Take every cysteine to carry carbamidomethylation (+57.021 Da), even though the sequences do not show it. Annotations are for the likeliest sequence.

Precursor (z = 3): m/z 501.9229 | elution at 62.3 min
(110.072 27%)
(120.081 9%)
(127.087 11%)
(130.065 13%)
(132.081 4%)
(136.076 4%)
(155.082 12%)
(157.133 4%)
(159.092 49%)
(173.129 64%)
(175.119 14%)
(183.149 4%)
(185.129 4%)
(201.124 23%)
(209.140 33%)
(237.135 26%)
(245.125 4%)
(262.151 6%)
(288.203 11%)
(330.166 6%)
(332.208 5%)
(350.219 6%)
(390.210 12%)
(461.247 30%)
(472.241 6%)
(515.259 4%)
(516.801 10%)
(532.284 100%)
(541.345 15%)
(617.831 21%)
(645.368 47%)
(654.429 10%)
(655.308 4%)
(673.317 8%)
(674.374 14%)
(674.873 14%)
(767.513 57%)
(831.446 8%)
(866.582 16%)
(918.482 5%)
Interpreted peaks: 157.133 int IA-CO; 159.092 immonium W; 173.129 a2; 175.119 y1; 185.129 int IA; 201.124 b2; 245.125 y2-NH3; 262.151 y2; 330.166 b3; 390.210 y3; 461.247 y4; 472.241 b5; 515.259 y5-NH3; 532.284 y5; 645.368 y6; 655.308 b7-H2O; 673.317 b7; 831.446 y7; 918.482 y8
Peptide call: SLEAANSWIAAQSR
Confidence: 99%
Modified residues: none
Molecular formula: C64H102N20O22
Error: -0.6 ppm
Share of listed intensity explained: 55%
Bonds covered: 11 of 13
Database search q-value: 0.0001
Measured neutral mass: 1502.747 Da

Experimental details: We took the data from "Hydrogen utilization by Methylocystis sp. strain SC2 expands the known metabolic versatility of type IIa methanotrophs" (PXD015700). The sample is from Methylocystis hydrogenophila. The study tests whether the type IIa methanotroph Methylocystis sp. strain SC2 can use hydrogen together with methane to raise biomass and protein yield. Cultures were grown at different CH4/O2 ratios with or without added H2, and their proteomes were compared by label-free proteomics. The sample: strain: SC2; material: cells. The digesting enzyme was trypsin. These spectra were measured on Q Exactive.